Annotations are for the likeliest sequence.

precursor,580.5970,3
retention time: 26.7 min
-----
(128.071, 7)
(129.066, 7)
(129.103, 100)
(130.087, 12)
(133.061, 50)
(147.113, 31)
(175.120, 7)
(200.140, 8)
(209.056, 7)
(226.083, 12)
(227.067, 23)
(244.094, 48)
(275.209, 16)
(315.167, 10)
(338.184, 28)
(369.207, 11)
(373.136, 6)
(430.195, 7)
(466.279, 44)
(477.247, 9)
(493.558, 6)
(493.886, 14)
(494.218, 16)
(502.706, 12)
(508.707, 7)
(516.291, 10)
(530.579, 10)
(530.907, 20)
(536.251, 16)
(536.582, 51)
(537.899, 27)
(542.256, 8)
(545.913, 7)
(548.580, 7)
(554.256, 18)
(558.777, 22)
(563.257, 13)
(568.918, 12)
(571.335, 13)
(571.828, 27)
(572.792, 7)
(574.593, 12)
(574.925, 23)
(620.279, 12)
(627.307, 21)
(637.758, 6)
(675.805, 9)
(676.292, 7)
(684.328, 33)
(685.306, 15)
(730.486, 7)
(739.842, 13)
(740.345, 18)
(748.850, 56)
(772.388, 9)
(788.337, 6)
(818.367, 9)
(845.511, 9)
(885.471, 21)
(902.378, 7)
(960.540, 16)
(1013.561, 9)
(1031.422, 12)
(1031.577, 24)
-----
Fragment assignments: y1 +K (147.113), y3 +YR (466.279), y5++ +RD (369.207), y7++ +TD (477.247), y8++ +Y (558.777), y9++ +H (627.307), y10++ +N (684.328), y11++ +E (748.850), y12+++ +Q (542.256), b2 +DQ (244.094), b3 +E (373.136), b10++ (637.758), y1-H2O (129.103), y1-NH3 (130.087), y11-H2O++ (739.842), b2-H2O (226.083), b2-NH3 (227.067), b12-H2O++ (788.337), precursor-H2O+++ (574.593), precursor-NH3+++ (574.925), internal YTDR (536.251), y11-H2O++ 13C (740.345)
Peptide: DQENHYTDRDYRK
Estimated confidence: confident
Other contenders: n/a
Modifications: none
Explained intensity: 47%
Backbone bonds with an ion: 9 of 12
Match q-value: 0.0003
Source protein: Nuclear speckle splicing regulatory protein 1 (NSRP1, Q9H0G5)
Species: Homo sapiens
Order not shown by the fragments: T7-D8, R9-D10, Y11-R12

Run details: Sample origin: Homo sapiens. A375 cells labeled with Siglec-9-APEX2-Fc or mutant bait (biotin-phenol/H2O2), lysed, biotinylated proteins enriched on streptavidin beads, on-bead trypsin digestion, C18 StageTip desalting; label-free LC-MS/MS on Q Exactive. Cleavage enzyme: trypsin. Fragment spectra were generated by HCD and measured on Q Exactive.